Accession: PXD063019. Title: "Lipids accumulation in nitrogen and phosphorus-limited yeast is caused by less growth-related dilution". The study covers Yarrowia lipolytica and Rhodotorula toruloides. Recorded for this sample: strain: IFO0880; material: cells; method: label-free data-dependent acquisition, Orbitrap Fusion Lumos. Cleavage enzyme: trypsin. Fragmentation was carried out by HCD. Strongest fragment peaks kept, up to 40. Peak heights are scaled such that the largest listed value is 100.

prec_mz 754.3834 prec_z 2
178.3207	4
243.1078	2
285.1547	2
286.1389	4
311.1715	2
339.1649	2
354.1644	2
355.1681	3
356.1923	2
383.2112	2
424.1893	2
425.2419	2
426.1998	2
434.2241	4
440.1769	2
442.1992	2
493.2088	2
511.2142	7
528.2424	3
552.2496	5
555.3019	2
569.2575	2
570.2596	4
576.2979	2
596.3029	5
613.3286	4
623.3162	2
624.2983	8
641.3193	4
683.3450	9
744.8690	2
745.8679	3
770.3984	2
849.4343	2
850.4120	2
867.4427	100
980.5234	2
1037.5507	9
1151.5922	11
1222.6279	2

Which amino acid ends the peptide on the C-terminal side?
Arginine, symbol R.

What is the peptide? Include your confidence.
GDLANGIPSQATHAR - near certain

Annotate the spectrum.
m/z 243.1078: int. ANG
m/z 285.1547: int. NGI
m/z 286.1389: b(3)
m/z 339.1649: b(4)-H2O
m/z 356.1923: int. LANG
m/z 383.2112: y(3)
m/z 434.2241: y(8)^2
m/z 511.2142: b(6)-NH3
m/z 528.2424: b(6)
m/z 555.3019: y(5)
m/z 576.2979: y(11)^2
m/z 613.3286: a(7)
m/z 623.3162: b(7)-H2O
m/z 624.2983: b(7)-NH3
m/z 641.3193: b(7)
m/z 683.3450: y(6)
m/z 745.8679: p-NH3^2
m/z 770.3984: y(7)
m/z 849.4343: y(8)-H2O
m/z 850.4120: y(8)-NH3
m/z 867.4427: y(8)
m/z 980.5234: y(9)
m/z 1037.5507: y(10)
m/z 1151.5922: y(11)
m/z 1222.6279: y(12)